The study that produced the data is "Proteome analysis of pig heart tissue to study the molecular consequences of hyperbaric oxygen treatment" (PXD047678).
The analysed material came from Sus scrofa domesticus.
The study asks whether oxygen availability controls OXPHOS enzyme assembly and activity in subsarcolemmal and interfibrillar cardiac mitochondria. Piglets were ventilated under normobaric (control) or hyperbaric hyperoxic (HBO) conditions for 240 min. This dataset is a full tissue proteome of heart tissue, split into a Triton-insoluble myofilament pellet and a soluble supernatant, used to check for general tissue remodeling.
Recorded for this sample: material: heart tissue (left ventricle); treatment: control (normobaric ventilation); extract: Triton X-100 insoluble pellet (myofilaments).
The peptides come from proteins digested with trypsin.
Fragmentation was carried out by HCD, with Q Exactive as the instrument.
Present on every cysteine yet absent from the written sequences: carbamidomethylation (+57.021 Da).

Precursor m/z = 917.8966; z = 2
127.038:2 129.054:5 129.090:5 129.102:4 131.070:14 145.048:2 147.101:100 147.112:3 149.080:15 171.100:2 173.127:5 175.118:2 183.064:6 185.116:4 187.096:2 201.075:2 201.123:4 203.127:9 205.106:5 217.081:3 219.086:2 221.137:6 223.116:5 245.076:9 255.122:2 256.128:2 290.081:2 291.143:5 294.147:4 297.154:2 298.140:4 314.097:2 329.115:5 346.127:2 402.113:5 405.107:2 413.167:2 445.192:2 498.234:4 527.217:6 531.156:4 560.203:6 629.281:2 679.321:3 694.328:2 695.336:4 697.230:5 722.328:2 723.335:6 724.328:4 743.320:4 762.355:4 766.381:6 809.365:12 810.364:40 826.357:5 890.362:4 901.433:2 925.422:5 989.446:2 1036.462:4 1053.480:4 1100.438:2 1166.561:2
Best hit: VTDECIQVM[+15.9949]GGMGFM[+15.9949]K
Confidence: 90%
Competing matches: none
Calculated monoisotopic mass: 1833.7770 Da
Error: +0.9 ppm
Bonds covered: 8 of 15
Protein: Very long-chain specific acyl-CoA dehydrogenase, mitochondrial (ACADVL, A0A0B8RTA8)
Location: 426-441
Taxon: Sus scrofa
Labelled peaks: y1-H2O at 129.102; y1 at 147.112; a2 at 173.127; b2 at 201.123; y2 at 294.147; b3-H2O at 298.140; b4 at 445.192; y4 at 498.234; y5 at 629.281; y7-CH4SO at 679.321; y7 at 743.320; y8-CH4SO at 826.357; y8 at 890.362; y9-CH4SO at 925.422; y10-CH4SO at 1053.480; y11-CH4SO at 1166.561